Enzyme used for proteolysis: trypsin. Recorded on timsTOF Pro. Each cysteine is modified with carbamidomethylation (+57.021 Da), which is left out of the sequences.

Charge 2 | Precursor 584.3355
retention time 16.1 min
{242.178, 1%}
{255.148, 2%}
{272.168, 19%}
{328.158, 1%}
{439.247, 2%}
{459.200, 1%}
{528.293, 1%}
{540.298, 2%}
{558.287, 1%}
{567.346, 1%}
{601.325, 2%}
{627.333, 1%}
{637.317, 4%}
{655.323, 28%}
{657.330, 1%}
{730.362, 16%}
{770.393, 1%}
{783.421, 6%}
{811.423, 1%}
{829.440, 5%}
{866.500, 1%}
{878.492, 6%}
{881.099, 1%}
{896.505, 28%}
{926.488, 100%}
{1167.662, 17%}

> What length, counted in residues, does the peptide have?
Number of residues: 10.

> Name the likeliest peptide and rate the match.
LKPVELTDPR [99%]

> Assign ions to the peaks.
255.15 -> y2-NH3, 272.17 -> y2, 540.30 -> internal PVELT, 567.35 -> b5, 601.33 -> y5, 655.32 -> internal PVELTD, 730.36 -> y6, 811.42 -> y7-H2O, 829.44 -> y7, 878.49 -> b8-H2O, 896.51 -> b8, 926.49 -> y8, 1167.66 -> prec

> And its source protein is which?
Ankyrin repeat domain-containing protein (PDIGIT_LOCUS6887, A0A9W4UF29), residues 139 to 148.